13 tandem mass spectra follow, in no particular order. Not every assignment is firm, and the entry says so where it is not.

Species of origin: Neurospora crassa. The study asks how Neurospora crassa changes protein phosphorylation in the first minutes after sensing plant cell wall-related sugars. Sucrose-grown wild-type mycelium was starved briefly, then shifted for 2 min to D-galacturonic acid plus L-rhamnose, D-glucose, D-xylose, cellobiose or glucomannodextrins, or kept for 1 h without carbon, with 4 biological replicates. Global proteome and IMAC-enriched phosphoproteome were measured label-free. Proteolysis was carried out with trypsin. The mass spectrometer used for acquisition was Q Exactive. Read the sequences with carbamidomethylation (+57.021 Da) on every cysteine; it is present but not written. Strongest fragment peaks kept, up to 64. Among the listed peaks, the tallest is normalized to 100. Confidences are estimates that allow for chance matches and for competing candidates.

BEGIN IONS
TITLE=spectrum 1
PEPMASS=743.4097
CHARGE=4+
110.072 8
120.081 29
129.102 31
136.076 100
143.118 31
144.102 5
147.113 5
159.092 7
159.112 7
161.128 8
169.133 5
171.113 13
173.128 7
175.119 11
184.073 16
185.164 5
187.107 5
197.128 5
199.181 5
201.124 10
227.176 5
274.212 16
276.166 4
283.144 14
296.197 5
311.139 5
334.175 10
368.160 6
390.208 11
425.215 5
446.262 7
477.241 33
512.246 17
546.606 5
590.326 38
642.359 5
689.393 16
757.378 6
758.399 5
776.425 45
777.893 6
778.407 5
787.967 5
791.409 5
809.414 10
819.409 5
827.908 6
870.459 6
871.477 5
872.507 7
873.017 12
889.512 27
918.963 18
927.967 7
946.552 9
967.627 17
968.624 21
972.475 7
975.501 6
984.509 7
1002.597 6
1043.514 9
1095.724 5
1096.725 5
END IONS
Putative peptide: SVTHSPSLYAKPGNNTLSLILSVLSNTR as its M+1 isotope [99%]
Theoretical neutral mass: 2968.5982 Da
Stretches of unproven order: S1-V2, T3-H4, P6-L8, K11-T16, L17-S18
Peak labels: H immonium = 110.072, Y immonium = 136.076, a2 = 159.112, VT-CO internal = 173.128, y1 = 175.119, b2 = 187.107, LI-CO internal = 199.181, VT internal = 201.124, LI internal = 227.176, y2 = 276.166, y3 = 390.208, b4 = 425.215, y4 = 477.241, b5 = 512.246, y5 = 590.326, y6 = 689.393, y7 = 776.425, b8-H2O = 791.409, b8 = 809.414, b16-NH3++ = 819.409, b16++ = 827.908, y8 = 889.512, b18-H2O++ = 918.963, b18++ = 927.967, b9 = 972.475, b19-H2O++ = 975.501, b19++ = 984.509, y9 = 1002.597, b10 = 1043.514

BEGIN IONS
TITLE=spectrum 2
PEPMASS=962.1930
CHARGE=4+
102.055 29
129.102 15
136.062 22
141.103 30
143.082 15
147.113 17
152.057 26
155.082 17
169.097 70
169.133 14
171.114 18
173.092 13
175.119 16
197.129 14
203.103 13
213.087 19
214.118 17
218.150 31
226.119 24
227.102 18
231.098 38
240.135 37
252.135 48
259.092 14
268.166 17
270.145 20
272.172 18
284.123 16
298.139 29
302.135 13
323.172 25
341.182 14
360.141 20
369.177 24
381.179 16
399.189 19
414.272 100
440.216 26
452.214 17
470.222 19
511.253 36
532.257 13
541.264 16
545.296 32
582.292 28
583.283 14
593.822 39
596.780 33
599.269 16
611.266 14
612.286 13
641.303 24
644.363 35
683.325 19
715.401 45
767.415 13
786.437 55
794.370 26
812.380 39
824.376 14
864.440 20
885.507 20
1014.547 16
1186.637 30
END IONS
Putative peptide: APEAAAATEPATEAAAET[+79.9663]PATEETPAATEEVAATEPVAK as its M+1 isotope [35%]; APEAAAATEPATEAAAETPATEET[+79.9663]PAATEEVAATEPVAK as its M+1 isotope [25%]; APEAAAATEPATEAAAETPATEETPAAT[+79.9663]EEVAATEPVAK as its M+1 isotope [10%]; APEAAAATEPAT[+79.9663]EAAAETPATEETPAATEEVAATEPVAK as its M+1 isotope [5%]
Too few site-determining ions to place the modification firmly.
Peak labels, assuming the first: E immonium = 102.055, y1-H2O = 129.102, a2 = 141.103, AA internal = 143.082, y1 = 147.113, AT-H2O internal = 155.082, b2 = 169.097, PV-CO internal = 169.133, VA internal = 171.114, AT internal = 173.092, PV internal = 197.129, TE-CO internal = 203.103, TE-H2O internal = 213.087, AAA internal = 214.118, y2 = 218.150, PE internal = 227.102, TE internal = 231.098, PAA internal = 240.135, EE internal = 259.092, PVA internal = 268.166, a3 = 270.145, ATE-H2O internal = 284.123, b3 = 298.139, ATE internal = 302.135, a4 = 341.182, TEE internal = 360.141, b4 = 369.177, ATEP internal = 399.189, y4 = 414.272, b5 = 440.216, PATEA internal = 470.222, b6 = 511.253, PATEAA internal = 541.264, b7 = 582.292, PAATEE internal = 599.269, y6 = 644.363, y7 = 715.401, y8 = 786.437, b9-H2O = 794.370, b9 = 812.380, y9 = 885.507, y10 = 1014.547

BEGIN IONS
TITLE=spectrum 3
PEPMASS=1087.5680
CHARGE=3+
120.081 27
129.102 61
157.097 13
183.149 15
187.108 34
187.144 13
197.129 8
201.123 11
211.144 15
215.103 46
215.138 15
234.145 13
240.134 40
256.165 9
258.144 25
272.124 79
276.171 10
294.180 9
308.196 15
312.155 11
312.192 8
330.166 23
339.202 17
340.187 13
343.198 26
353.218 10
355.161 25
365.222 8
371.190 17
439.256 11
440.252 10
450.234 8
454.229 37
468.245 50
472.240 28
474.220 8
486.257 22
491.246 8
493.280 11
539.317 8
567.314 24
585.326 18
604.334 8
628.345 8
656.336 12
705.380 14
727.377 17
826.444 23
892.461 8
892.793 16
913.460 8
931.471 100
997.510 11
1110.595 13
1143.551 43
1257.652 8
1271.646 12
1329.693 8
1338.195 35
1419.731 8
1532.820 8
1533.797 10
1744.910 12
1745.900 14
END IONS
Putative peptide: DVGVTLPPLGQYAVGNLFFKPDPETLQESK as its M+1 isotope [90%]
Theoretical neutral mass: 3258.6812 Da
Stretches of unproven order: D1-V2, P7-F19, P21-D22, P23-E24, Q27-E28, S29-K30
Peak labels: F immonium = 120.081, y1-H2O = 129.102, VG internal = 157.097, LP-CO internal = 183.149, a2 = 187.108, TL-CO internal = 187.144, TL-H2O internal = 197.129, VT internal = 201.123, LP internal = 211.144, b2 = 215.103, TL internal = 215.138, y2 = 234.145, GVT-H2O internal = 240.134, VGV internal = 256.165, GVT internal = 258.144, b3 = 272.124, FK internal = 276.171, TLP-H2O internal = 294.180, LPP internal = 308.196, TLP internal = 312.192, a4 = 343.198, b4 = 371.190, b5-H2O = 454.229, b5 = 472.240, y4-NH3 = 474.220, y4 = 491.246, PPLGQ internal = 493.280, b6-H2O = 567.314, b6 = 585.326, y5 = 604.334, PPLGQY internal = 656.336, y6 = 705.380, y8-H2O = 913.460, y8 = 931.471, y10 = 1143.551, y11 = 1271.646, y24++ = 1338.195

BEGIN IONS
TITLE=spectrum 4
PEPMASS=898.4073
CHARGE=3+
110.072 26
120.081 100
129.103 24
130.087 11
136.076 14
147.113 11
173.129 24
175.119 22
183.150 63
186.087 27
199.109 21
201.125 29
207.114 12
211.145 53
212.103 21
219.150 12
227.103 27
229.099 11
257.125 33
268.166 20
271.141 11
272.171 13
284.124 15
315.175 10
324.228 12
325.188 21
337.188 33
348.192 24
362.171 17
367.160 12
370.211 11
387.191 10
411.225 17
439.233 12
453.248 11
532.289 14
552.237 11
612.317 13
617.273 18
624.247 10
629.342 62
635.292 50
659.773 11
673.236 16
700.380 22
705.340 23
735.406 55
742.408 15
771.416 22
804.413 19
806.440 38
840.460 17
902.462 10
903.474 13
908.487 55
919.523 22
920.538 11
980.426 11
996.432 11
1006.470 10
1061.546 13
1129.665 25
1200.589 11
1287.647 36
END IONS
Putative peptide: EREHT[+79.9663]PDDSDTAEPLIAPNIYTK as its M+1 isotope [55%]; EREHTPDDS[+79.9663]DTAEPLIAPNIYTK as its M+1 isotope [20%]; EREHTPDDSDT[+79.9663]AEPLIAPNIYTK as its M+1 isotope [15%]
Too few site-determining ions to place the modification firmly.
Peak labels, assuming the first: H immonium = 110.072, y1-H2O = 129.103, y1-NH3 = 130.087, Y immonium = 136.076, y1 = 147.113, PLI internal = 324.228, PNI internal = 325.188, y3 = 411.225, b5-H3PO4 = 635.292, b11-H2O++ = 673.236, y6 = 735.406, y7 = 806.440, y8 = 919.523, y10 = 1129.665

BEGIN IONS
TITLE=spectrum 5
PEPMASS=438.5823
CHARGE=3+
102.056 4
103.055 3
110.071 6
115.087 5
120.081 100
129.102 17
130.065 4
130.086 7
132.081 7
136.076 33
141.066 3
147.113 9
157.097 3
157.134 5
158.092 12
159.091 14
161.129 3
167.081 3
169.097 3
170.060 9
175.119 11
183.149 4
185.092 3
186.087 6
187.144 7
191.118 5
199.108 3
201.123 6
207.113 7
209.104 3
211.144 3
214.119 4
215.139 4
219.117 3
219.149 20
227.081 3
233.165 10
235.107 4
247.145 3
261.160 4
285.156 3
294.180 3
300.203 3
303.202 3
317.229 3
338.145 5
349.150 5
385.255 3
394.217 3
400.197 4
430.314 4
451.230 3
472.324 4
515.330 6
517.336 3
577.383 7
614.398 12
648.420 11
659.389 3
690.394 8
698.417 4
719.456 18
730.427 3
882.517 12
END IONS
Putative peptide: FVNAYAAFLK[+14.0157]R [90%]
Theoretical neutral mass: 1312.7292 Da
Mass error: -3.1 ppm
Stretches of unproven order: F1-V2, N3-A4
Peak labels: F immonium = 120.081, Y immonium = 136.076, y1-NH3 = 158.092, y1 = 175.119, NA internal = 186.087, AY-CO internal = 207.113, VN internal = 214.119, a2 = 219.149, FL-CO internal = 233.165, AY internal = 235.107, b2 = 247.145, FL internal = 261.160, VNA internal = 285.156, y2-NH3 = 300.203, y2 = 317.229, NAY internal = 349.150, y3 = 430.314, y4 = 577.383, y5 = 648.420, y6 = 719.456, y7 = 882.517

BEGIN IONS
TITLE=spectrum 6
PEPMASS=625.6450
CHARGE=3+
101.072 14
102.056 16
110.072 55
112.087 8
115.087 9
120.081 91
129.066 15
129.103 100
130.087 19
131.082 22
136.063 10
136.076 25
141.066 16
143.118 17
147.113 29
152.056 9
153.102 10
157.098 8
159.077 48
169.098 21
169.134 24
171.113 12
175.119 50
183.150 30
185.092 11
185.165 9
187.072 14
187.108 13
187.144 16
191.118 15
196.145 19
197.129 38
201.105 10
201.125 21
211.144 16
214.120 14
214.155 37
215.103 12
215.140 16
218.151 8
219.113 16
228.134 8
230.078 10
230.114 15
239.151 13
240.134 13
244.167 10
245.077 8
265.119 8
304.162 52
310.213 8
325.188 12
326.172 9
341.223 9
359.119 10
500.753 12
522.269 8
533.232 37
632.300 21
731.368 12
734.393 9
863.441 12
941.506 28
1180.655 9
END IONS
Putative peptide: GENDEFLKPIVVGGDER as its M+1 isotope [50%]; GEN[+0.9840]DEFLKPIVVGGDER [40%]
Deamidation and a 13C precursor both add about 1 Da.
Peak labels, assuming the first: E immonium = 102.056, R-NH3 immonium = 112.087, F immonium = 120.081, a2 = 159.077, y1 = 175.119, b2 = 187.072, VGG internal = 214.120, GGD internal = 230.078, y2 = 304.162, PIV internal = 310.213, END internal = 359.119, y5 = 533.232, y6 = 632.300, y7 = 731.368, y9 = 941.506

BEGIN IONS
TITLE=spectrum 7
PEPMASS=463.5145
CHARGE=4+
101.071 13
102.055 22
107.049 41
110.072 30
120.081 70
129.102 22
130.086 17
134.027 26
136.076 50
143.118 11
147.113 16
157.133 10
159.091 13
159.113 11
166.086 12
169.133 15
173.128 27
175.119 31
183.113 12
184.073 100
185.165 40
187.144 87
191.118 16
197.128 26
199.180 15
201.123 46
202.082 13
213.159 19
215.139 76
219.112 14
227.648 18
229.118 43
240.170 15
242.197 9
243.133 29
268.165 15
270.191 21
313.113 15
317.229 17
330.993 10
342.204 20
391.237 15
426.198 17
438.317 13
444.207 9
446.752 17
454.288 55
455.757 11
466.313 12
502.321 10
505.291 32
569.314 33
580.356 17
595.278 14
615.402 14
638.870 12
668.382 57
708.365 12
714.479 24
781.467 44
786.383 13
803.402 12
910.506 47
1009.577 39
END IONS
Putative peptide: LEGGSLATIVEIVDHK[+14.0157]R [90%]
Theoretical neutral mass: 1850.0262 Da
Mass error: +1.5 ppm
Stretches of unproven order: L1-E2, G3-S5, L6-I9
Peak labels: E immonium = 102.055, H immonium = 110.072, y1 = 175.119, GGS-H2O internal = 184.073, GGS internal = 202.082, a2 = 215.139, y3++ = 227.648, b2 = 243.133, y2 = 317.229, IVE internal = 342.204, y6++ = 391.237, b5-H2O = 426.198, b5 = 444.207, y7-H2O++ = 446.752, y3 = 454.288, y7++ = 455.757, y8++ = 505.291, y4 = 569.314, y11-H2O++ = 638.870, y5 = 668.382, y6 = 781.467, y7 = 910.506, y8 = 1009.577

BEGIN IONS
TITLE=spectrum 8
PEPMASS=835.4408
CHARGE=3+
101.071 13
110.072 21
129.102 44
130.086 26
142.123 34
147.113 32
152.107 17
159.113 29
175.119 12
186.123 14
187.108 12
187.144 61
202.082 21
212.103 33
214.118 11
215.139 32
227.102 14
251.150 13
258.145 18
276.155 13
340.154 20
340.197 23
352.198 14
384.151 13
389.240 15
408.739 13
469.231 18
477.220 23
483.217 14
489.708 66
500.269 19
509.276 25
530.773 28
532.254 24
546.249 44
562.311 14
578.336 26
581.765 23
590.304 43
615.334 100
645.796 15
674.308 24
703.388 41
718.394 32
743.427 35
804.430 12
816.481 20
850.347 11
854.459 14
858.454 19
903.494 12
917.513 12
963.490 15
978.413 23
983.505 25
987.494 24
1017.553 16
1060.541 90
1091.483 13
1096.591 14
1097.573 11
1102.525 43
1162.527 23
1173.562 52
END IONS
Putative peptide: LTPNQHLILSNVADEDKPELEK as its M+1 isotope [95%]
Theoretical neutral mass: 2502.2966 Da
Stretches of unproven order: L1-T2, P3-L7, L9-V12, P18-E19
Peak labels: Q immonium = 101.071, H immonium = 110.072, y1-H2O = 129.102, y1-NH3 = 130.086, y1 = 147.113, a2 = 187.144, b2 = 215.139, y2-H2O = 258.145, y2 = 276.155, y3 = 389.240, PELE internal = 469.231, PNQH internal = 477.220, y4-H2O = 500.269, PNQHL internal = 590.304, y5 = 615.334, PNQHLI internal = 703.388, y6 = 743.427, b7 = 804.430, y7 = 858.454, b8 = 917.513, y8 = 987.494, y9 = 1102.525, y10 = 1173.562

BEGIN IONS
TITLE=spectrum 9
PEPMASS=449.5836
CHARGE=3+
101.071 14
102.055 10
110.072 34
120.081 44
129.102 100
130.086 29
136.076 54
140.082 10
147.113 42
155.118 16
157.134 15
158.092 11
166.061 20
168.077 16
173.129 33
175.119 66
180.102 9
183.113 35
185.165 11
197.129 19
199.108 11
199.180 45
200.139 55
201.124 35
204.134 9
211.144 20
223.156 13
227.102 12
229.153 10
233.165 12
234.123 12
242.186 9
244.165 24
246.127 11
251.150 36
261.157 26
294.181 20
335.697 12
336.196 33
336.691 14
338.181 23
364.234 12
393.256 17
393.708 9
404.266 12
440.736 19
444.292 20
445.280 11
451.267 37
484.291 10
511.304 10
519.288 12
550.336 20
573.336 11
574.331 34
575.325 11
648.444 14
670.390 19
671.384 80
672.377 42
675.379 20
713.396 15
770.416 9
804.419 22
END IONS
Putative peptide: EVLTVEGVDTKR as its M+1 isotope [75%]
Peak labels: a1 = 102.055, y1-NH3 = 158.092, y1 = 175.119, a2 = 201.124, y7-H2O++ = 393.708, y3 = 404.266, y4 = 519.288, y6 = 675.379, y7 = 804.419

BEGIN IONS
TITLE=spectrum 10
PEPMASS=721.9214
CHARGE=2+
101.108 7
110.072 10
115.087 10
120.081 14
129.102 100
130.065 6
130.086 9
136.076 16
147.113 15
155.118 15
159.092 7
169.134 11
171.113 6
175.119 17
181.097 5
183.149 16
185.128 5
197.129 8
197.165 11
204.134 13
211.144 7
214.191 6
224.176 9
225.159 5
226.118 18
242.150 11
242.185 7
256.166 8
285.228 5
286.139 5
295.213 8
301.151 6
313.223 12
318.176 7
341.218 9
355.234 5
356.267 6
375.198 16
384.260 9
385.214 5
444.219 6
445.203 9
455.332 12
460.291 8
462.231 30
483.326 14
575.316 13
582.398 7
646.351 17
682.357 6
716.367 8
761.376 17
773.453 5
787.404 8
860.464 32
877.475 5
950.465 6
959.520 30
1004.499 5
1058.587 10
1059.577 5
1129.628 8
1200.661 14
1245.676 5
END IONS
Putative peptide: KLAAVVVDALSGNGK as its M+1 isotope [99%]
Theoretical neutral mass: 1440.8300 Da
Stretches of unproven order: K1-L2
Peak labels: a1 = 101.108, y1-H2O = 129.102, y1-NH3 = 130.086, y1 = 147.113, AV internal = 171.113, LA internal = 185.128, y2 = 204.134, a2 = 214.191, b2-H2O = 224.176, b2-NH3 = 225.159, AAV internal = 242.150, b2 = 242.185, LAA internal = 256.166, a3 = 285.228, VDA internal = 286.139, b3-H2O = 295.213, y3-NH3 = 301.151, b3 = 313.223, y3 = 318.176, AAVV internal = 341.218, LAAV internal = 355.234, a4 = 356.267, y4 = 375.198, b4 = 384.260, y5-H2O = 444.219, y5-NH3 = 445.203, a5 = 455.332, y5 = 462.231, b5 = 483.326, y6 = 575.316, b6 = 582.398, y7 = 646.351, y8 = 761.376, y10 = 959.520, y11 = 1058.587, y12 = 1129.628, y13 = 1200.661

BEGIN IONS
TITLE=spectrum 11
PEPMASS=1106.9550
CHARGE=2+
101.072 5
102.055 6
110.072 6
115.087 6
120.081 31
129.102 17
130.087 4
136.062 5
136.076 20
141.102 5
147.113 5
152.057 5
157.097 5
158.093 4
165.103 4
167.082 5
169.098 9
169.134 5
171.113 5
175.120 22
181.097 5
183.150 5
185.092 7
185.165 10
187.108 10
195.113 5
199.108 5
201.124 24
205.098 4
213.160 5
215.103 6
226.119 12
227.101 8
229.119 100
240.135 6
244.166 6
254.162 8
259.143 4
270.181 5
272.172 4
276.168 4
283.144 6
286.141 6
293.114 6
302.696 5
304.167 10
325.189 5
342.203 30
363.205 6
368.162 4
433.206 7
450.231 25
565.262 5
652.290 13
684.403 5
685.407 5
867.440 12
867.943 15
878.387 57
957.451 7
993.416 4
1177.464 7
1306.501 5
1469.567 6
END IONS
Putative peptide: VEIVGFYEDS[+79.9663]DPESDSSTR as its M+1 isotope [99%]
Theoretical neutral mass: 2210.8893 Da
Stretches of unproven order: V1-E2, V4-S10, P12-E13
Peak labels: E immonium = 102.055, F immonium = 120.081, VG-CO internal = 129.102, Y immonium = 136.076, VG internal = 157.097, y1-NH3 = 158.093, y1 = 175.120, IV-CO internal = 185.165, a2 = 201.124, GF internal = 205.098, IV internal = 213.160, b2 = 229.119, y2-NH3 = 259.143, IVG internal = 270.181, y2 = 276.168, YE internal = 293.114, VGF internal = 304.167, b3 = 342.203, y3 = 363.205, GFY internal = 368.162, y4-NH3 = 433.206, y4 = 450.231, y5 = 565.262, y6 = 652.290, y8 = 878.387, y9 = 993.416, y11-H3PO4 = 1177.464, y12-H3PO4 = 1306.501, y13-H3PO4 = 1469.567

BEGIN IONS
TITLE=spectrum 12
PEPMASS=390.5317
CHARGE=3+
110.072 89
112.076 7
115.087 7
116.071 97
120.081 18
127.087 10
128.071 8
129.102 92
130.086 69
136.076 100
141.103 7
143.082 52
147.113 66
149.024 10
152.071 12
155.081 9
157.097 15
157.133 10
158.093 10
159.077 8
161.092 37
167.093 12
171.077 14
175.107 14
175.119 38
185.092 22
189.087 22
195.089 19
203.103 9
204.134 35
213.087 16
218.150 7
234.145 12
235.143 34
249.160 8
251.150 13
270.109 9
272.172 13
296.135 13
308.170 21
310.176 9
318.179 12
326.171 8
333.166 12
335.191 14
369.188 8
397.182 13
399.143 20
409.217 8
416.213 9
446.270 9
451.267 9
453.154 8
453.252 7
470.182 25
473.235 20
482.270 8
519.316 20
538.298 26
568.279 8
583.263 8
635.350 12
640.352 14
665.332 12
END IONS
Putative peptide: CTHALLGPDGK as its M+1 isotope [99%]
Theoretical neutral mass: 1167.5706 Da
Stretches of unproven order: C1-H3, P8-D9
Peak labels: H immonium = 110.072, y1-H2O = 129.102, y1-NH3 = 130.086, y1 = 147.113, y2 = 204.134, GPD internal = 270.109, b3 = 399.143, y4 = 416.213, b4 = 470.182, y5 = 473.235, b5 = 583.263

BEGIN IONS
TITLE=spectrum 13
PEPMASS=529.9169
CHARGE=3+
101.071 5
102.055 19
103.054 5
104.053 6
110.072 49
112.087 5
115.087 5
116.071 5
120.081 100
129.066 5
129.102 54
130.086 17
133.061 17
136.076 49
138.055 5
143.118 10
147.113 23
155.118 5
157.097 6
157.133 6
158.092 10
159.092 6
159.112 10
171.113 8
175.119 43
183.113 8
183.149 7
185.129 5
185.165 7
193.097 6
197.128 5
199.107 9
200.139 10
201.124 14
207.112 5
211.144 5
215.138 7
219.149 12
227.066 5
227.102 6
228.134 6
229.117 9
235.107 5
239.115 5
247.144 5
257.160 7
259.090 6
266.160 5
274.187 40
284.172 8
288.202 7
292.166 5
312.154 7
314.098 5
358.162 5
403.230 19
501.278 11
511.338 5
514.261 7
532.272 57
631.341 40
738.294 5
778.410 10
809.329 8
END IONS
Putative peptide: YKDSEDAFVEEVR as its M+1 isotope [98%]
Theoretical neutral mass: 1585.7260 Da
Stretches of unproven order: Y1-K2, D3-D6
Peak labels: E immonium = 102.055, R-NH3 immonium = 112.087, F immonium = 120.081, Y immonium = 136.076, y1-NH3 = 158.092, y1 = 175.119, VE-CO internal = 201.124, FV-CO internal = 219.149, VE internal = 229.117, FV internal = 247.144, y2-NH3 = 257.160, EE internal = 259.090, y2 = 274.187, b2 = 292.166, VEE internal = 358.162, y3 = 403.230, y4-H2O = 514.261, y4 = 532.272, y5 = 631.341, b6 = 738.294, y6 = 778.410, b7 = 809.329